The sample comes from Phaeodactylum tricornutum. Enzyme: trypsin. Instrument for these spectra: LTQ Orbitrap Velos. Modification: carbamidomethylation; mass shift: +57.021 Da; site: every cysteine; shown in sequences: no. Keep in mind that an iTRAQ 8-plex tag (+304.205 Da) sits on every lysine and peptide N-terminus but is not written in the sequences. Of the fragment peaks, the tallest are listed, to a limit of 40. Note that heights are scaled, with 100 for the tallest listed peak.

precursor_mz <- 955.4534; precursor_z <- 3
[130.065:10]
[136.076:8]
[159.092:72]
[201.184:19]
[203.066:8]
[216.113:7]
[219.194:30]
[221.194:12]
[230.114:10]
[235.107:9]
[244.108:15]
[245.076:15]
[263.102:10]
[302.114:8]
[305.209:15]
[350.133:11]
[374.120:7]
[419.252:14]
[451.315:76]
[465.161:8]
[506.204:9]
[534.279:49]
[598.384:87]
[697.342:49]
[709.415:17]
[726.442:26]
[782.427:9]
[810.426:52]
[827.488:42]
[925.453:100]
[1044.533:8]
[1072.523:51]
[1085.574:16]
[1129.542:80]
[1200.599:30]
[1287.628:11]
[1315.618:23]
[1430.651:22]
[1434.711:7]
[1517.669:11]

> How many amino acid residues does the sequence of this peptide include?
Length: 18 residues.

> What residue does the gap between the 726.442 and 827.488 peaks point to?
Gap of 101.046 observed, consistent with residue mass 101.048 for threonine (T).

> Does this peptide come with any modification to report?
The answer is no.

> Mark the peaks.
451.32 y1 +K
598.38 y2 +F
726.44 y3 +Q
827.49 y4 +T
1085.57 y6 +EE
1200.60 y7 +D
1434.71 y9 +SF
419.25 b1 +N
534.28 b2 +D
697.34 b3 +Y
810.43 b4 +I
925.45 b5 +D
1072.52 b6 +F
1129.54 b7 +G
1315.62 b8 +W
1430.65 b9 +D
1517.67 b10 +S
709.42 y3-NH3
782.43 a4
1287.63 a8
203.07 internal DS
216.11 internal GW-CO
230.11 internal TQ
235.11 internal SF
244.11 internal GW
245.08 internal DE
263.10 internal DF
302.11 internal WD
350.13 internal DSF
374.12 internal DEE
465.16 internal DSFD
506.20 internal DFGW
136.08 Imm-Y
159.09 Imm-W
305.21 tag ion

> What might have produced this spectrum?
NDYIDFGWDSFDEETQFK (very high)

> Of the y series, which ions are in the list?
y1, y2, y3, y4, y6, y7 and y9.